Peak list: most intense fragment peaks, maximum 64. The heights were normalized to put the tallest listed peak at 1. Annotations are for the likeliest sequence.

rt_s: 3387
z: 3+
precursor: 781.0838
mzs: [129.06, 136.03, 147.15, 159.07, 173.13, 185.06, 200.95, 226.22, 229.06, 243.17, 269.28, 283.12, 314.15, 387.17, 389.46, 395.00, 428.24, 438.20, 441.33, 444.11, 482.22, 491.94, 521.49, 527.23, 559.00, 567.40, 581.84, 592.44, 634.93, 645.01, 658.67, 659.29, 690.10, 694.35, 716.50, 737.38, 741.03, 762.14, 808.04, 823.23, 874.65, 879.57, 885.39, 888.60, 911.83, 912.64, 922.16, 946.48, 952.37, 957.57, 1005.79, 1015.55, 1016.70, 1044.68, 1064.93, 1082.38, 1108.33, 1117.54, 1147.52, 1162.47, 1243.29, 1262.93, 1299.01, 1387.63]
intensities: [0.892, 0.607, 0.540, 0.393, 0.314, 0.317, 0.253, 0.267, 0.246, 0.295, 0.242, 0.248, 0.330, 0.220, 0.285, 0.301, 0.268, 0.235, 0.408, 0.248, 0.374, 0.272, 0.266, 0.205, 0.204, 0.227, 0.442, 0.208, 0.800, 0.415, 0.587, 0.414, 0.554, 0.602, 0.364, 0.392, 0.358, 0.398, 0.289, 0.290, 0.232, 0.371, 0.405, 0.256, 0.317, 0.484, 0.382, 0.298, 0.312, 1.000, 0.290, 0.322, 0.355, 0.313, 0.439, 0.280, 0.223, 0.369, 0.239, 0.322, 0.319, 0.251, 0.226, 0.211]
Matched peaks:
m/z 389.46: y3 +TLR
m/z 716.50: y6 +AQQ
m/z 946.48: y8 +DD
m/z 658.67: y11^2 +LEK
m/z 1387.63: y12 +A
m/z 694.35: y12^2
m/z 808.04: y14^2 +NL
m/z 922.16: y16^2 +EV
m/z 957.57: y17^2 +A
m/z 185.06: b2 +LA
m/z 428.24: b5 +SGV
Putative peptide: LASGVAEVNLALEKDDAQQTLR (very strong, 99%)
Modified residues: none; Calculated mass: 2340.2285 Da; Precursor mass error: +0.5 ppm; Explained intensity: 20%; Bond coverage: 9 of 21; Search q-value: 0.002; Residues whose order the peaks leave open: L1-A2, S3-V5, E7-V8, N9-L10, L12-K14, A17-Q19, T20-R22

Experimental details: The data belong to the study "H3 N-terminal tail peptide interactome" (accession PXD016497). Taxon: Xenopus laevis. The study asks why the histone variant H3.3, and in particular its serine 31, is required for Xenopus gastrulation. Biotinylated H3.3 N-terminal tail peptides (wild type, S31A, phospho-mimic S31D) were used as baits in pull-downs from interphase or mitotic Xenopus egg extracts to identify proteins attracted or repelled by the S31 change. Recorded for this sample: material: egg extract; extract: biotinylated H3.3 N-terminal tail peptide pull-down, streptavidin beads. Protease: trypsin. Measured on Orbitrap Fusion (HCD). Low-resolution MS/MS; allow 0.5 m/z on fragment masses.